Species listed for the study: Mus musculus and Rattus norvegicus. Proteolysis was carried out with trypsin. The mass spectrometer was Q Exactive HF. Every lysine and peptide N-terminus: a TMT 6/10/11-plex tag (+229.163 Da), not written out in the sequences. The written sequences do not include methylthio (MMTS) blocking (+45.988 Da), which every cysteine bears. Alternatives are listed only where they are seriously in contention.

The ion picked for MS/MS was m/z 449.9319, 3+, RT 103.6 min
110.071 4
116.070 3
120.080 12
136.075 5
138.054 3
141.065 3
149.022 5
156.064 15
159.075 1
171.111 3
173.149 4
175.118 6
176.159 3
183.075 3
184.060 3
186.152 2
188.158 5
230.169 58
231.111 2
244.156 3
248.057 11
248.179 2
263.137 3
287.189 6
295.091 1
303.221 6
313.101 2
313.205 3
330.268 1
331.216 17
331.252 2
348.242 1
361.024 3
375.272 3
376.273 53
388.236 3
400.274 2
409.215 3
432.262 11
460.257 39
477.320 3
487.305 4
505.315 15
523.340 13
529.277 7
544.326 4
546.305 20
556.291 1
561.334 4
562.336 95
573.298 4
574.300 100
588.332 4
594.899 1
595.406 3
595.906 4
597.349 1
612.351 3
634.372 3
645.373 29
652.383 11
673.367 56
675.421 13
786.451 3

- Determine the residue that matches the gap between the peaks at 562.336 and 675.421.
  The distance between the peaks is 113.085, which fits the residue mass of leucine or isoleucine (L/I), 113.084.

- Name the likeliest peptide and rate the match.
  TQDVLGEK (confidence 99%)

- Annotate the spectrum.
  - 171.111: LG internal
- 230.169: intact tag
- 244.156: y(2)-H2O++
- 303.221: a(1)
- 331.216: b(1)
- 376.273: y(1)
- 487.305: y(2)-H2O
- 505.315: y(2)
- 544.326: y(3)-H2O
- 546.305: a(3)
- 556.291: b(3)-H2O
- 562.336: y(3)
- 574.300: b(3)
- 645.373: a(4)
- 673.367: b(4)
- 675.421: y(4)
- 786.451: b(5)

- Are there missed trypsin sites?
  No missed sites.

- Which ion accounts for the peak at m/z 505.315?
  The signal at m/z 505.315 is annotated y(2): the last 2 residues (EK), charge 1+.

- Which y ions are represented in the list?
  y1, y2, y3 and y4.